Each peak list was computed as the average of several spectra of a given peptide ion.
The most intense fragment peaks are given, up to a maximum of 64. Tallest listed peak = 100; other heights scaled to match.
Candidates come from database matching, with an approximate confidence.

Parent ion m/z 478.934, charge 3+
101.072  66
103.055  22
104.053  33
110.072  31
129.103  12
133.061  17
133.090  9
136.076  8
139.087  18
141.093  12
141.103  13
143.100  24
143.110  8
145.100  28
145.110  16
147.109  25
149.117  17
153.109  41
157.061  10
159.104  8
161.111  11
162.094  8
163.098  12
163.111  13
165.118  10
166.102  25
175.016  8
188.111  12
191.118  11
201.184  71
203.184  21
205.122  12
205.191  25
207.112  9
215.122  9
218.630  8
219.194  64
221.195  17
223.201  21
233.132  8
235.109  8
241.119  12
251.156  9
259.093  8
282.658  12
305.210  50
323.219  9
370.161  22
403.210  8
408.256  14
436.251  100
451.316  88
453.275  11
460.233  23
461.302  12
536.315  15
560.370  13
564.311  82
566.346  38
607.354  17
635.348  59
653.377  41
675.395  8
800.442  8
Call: (+304.21)-MQAFSDK(+304.21)
ID confidence: 99%
Modified residues: an iTRAQ 8-plex tag on the N-terminus and an iTRAQ 8-plex tag on K7
Elemental formula: C49[13C]14H103N15[15N]2O18S
Calculated mass: 1433.7798 Da
Explained intensity: 42%
Protein match: Lipopolysaccharide export system protein LptA (lptA, P0ADV1)
Position in protein: 150-156
Taxon: Escherichia coli
Order taken from the database: none
Fragment annotation: 451.316 = y(1)+, 566.346 = y(2)+, 653.377 = y(3)+, 800.442 = y(4)+, 436.251 = b(1)+, 564.311 = b(2)+, 635.348 = b(3)+, 408.256 = a(1)+, 536.315 = a(2)+, 607.354 = a(3)+, 101.072 = imm. Q, 104.053 = imm. M, 305.210 = tag ion

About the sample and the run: The sample originates from Escherichia coli. Method used for fragmentation: HCD.